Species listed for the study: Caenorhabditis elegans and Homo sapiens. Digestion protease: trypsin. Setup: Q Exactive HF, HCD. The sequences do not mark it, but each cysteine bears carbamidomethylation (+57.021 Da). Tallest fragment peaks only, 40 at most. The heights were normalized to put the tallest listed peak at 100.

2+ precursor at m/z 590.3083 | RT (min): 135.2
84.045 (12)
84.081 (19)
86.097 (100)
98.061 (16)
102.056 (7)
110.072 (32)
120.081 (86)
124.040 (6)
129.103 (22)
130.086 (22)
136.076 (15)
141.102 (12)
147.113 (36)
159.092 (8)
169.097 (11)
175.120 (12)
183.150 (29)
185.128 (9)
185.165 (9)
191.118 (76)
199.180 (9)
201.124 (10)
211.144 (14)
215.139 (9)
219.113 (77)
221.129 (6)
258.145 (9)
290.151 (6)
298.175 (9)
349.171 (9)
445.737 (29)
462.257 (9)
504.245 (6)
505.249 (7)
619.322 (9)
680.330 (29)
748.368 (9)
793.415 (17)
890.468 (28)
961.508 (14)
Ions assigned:
ion	m/z
imm. K-17	84.081
imm. L/I	86.097
imm. F	120.081
y(1)-18	129.103
y(1)-17	130.086
int AP-28	141.102
y(1)	147.113
int AP	169.097
int PL-28	183.150
a(2)	191.118
int LS	201.124
int PL	211.144
b(2)	219.113
b(3)	290.151
int PLS	298.175
y(3)	349.171
y(8)(2+)	445.737
y(4)	462.257
y(6)	680.330
y(7)	793.415
y(8)	890.468
y(9)	961.508
Interpretation: AFAPLSMLSDK [very strong]
Modified residues: none; Calculated monoisotopic mass: 1178.6005 Da; Precursor error: +1.3 ppm; Explained intensity: 78%; Bond coverage: 7 of 10; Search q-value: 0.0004; Organism: Caenorhabditis elegans